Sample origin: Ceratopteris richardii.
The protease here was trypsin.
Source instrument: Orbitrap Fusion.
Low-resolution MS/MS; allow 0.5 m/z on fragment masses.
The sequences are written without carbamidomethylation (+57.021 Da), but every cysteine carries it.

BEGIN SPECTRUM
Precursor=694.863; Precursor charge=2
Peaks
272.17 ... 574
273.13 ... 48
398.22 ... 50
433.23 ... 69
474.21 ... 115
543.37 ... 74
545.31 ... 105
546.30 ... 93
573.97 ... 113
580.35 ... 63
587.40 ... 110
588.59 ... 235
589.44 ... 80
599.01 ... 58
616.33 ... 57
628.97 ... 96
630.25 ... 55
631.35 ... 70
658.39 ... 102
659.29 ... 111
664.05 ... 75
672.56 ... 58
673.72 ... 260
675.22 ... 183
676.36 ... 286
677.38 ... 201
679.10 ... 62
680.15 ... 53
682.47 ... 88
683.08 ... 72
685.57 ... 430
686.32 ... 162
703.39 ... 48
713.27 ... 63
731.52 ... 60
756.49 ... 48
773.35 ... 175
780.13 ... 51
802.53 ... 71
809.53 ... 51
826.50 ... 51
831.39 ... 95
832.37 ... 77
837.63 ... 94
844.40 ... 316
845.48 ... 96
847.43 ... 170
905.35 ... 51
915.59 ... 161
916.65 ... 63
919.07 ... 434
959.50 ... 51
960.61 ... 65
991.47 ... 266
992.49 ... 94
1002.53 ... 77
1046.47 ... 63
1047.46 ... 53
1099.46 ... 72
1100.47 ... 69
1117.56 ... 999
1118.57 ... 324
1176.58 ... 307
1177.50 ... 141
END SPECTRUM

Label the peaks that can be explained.
mz,ion
272.17,y2 +PR
474.21,y4 +SD
587.40,y5 +L
658.39,y6 +A
773.35,y7 +D
844.40,y8 +A
991.47,y9 +F
1176.58,y11 +GQ
398.22,b4
545.31,b5 +F
616.33,b6 +A
731.52,b7 +D
802.53,b8 +A
915.59,b9 +L
1002.53,b10 +S
1117.56,b11 +D
826.50,y8-H2O
713.27,b7-H2O
1099.46,b11-H2O
703.39,a7
685.57,precursor-H2O²⁺
845.48,y8 isotope
916.65,b9 isotope
992.49,y9 isotope
1118.57,b11 isotope
1177.50,y11 isotope

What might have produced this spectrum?
LVGQFADALSDPR
Probability correct: 99%

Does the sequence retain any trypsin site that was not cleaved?
Missed sites: 0.